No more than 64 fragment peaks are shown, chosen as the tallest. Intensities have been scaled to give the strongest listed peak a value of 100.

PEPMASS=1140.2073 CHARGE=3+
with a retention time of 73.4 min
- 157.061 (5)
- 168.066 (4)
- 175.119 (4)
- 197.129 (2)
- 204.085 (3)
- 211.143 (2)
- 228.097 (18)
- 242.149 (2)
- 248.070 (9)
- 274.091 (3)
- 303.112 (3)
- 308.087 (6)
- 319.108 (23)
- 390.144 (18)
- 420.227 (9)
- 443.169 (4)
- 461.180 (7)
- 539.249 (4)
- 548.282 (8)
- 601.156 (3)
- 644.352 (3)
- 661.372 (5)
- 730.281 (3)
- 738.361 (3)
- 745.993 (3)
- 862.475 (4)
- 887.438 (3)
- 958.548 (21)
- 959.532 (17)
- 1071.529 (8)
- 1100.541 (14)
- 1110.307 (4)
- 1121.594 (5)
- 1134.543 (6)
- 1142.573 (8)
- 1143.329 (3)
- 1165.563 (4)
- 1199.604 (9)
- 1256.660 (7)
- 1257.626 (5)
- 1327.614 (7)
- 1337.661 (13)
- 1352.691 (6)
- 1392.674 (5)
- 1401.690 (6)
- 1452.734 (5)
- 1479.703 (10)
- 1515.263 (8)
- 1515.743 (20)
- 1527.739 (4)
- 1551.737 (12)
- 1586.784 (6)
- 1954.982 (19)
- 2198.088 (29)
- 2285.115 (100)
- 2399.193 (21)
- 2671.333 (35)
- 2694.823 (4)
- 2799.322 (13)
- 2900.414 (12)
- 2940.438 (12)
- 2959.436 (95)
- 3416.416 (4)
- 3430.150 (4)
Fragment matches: 420.227 y3 +C(cam)LK; 548.282 y4 +Q; 661.372 y5 +L; 958.548 y8 +PSL; 1121.594 y9 +Y; 1352.691 y12 +GSS; 1954.982 y18; 2198.088 y20 +GW; 2285.115 y21 +S; 1199.604 y22^2+ +I; 2671.333 y24 +C(cam)L; 1479.703 y27^2+ +GTE; 1515.263 y28^2+ +A; 248.070 b2 +SC(cam); 319.108 b3 +A; 390.144 b4 +A; 461.180 b5 +A; 644.352 y5-NH3; 2940.438 y27-H2O; 443.169 b5-H2O; 730.281 b8-H2O; 1134.543 parent-NH3^3+; 242.149 int(LQ); 303.112 int(C(cam)AA)
Peptide matches:
1) SC(cam)AAAGTEC(cam)LISGWGNTK(me2)SSGSSYPSLLQC(cam)LK | 35%
Neutral mass: 3417.600 Da

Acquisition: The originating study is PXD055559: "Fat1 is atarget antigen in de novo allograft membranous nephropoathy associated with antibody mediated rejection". The origin of the sample is Homo sapiens. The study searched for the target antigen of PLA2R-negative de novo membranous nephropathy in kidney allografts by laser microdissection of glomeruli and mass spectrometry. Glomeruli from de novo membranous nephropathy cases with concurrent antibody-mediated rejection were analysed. Recorded for this sample: material: kidney allograft glomeruli (laser-microdissected, FFPE). The proteins were cleaved with trypsin. Run on Q Exactive.